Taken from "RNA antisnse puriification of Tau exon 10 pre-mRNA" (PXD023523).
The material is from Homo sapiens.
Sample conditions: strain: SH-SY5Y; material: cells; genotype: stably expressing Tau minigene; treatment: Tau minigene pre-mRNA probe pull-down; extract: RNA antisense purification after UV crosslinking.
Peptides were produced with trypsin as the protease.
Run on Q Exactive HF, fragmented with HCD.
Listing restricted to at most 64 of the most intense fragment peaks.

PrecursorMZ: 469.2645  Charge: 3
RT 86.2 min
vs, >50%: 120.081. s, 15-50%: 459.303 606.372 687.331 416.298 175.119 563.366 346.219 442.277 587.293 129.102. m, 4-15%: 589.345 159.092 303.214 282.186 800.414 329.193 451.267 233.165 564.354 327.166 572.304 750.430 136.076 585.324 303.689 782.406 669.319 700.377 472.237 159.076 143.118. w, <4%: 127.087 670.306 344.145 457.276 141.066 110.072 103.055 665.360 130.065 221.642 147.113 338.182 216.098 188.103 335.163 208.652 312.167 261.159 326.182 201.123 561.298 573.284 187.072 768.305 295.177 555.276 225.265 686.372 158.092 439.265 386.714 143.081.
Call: NTKLDDLFLK(carb)R
Posterior probability: 0.90
Not ruled out: none in contention
PTMs: carbamylation on K10; Molecular formula: C62H104N18O19; Theoretical neutral mass: 1404.7725 Da; Precursor mass error: -0.6 ppm; Cleavages seen: 8 of 10; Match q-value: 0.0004; Organism: Homo sapiens; Measured neutral mass: 1404.772 Da; Order not fixed by the main ion series: N1-T2, K3-L4
Fragment annotation:
* 120.081 = Imm-F
* 158.092 = y1-17
* 175.119 = y1
* 188.103 = a2
* 216.098 = b2
* 221.642 = y3-17^2
* 233.165 = internal LF-28
* 261.159 = internal LF
* 295.177 = y4-17^2
* 303.689 = y4^2
* 326.182 = b3-18
* 327.166 = b3-17
* 329.193 = y2-17
* 335.163 = b6-18^2
* 344.145 = internal LDD
* 346.219 = y2
* 439.265 = b4-18
* 442.277 = y3-17
* 457.276 = b4
* 459.303 = y3
* 472.237 = internal KLDD
* 555.276 = b5-17
* 572.304 = b5
* 589.345 = y4-17
* 606.372 = y4
* 669.319 = b6-18
* 670.306 = b6-17
* 687.331 = b6
* 782.406 = b7-18
* 800.414 = b7